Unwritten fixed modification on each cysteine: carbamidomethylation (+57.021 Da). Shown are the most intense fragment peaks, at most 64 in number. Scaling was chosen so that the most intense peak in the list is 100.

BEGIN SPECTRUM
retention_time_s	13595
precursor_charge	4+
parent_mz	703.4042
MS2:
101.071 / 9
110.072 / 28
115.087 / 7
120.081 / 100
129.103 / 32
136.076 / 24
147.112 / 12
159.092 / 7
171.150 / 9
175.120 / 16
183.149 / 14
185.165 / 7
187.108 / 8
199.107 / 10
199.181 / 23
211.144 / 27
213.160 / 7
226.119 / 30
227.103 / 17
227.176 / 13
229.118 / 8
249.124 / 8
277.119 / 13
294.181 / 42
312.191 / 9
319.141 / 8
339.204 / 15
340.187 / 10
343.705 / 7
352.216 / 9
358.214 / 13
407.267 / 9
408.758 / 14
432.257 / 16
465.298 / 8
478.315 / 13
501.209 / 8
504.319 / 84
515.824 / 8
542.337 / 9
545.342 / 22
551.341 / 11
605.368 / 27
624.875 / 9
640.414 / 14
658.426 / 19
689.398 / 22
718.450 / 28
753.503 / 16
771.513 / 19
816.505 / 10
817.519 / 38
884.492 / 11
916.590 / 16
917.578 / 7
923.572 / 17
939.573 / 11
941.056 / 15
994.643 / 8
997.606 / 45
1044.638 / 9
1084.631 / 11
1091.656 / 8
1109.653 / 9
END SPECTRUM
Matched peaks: imm. Q (101.071); imm. H (110.072); imm. F (120.081); y1-H2O+ (129.103); y1+ (147.112); int LP-CO (183.149); int VL-CO (185.165); int TP (199.107); int LL-CO (199.181); int LP (211.144); int VL (213.160); int PQ (226.119); int LL (227.176); int FE-CO (249.124); int FE (277.119); y2+ (294.181); int LTP (312.191); int FGN (319.141); int LPQ (339.204); b6-NH3++ (343.705); b6++ (352.216); int PLF (358.214); y3+ (407.267); b7++ (408.758); b8++ (465.298); b4+ (478.315); y4+ (504.319); b9++ (515.824); b10-H2O++ (542.337); b10++ (551.341); y5+ (605.368); b11++ (624.875); b12++ (689.398); y6+ (718.450); b7+ (816.505); y7+ (817.519); y8+ (916.590); y10+ (1044.638)
Proposed peptide: HKVLPQLLTAFEFGNAGAVVLTPLFK - 0.99
Modifications: none; Precursor error: -0.6 ppm; Backbone bonds with an ion: 17 of 25; Source protein: N-terminal kinase-like protein (SCYL1, Q96KG9); Residues: 311-336

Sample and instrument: The origin of the sample is Homo sapiens. Experimental condition: material: primary fibroblasts; treatment: interleukin 1-beta; extract: cytoplasmic fraction; method: Q Exactive, data-dependent, label-free. Proteins were proteolysed with trypsin. Dissociation method: HCD.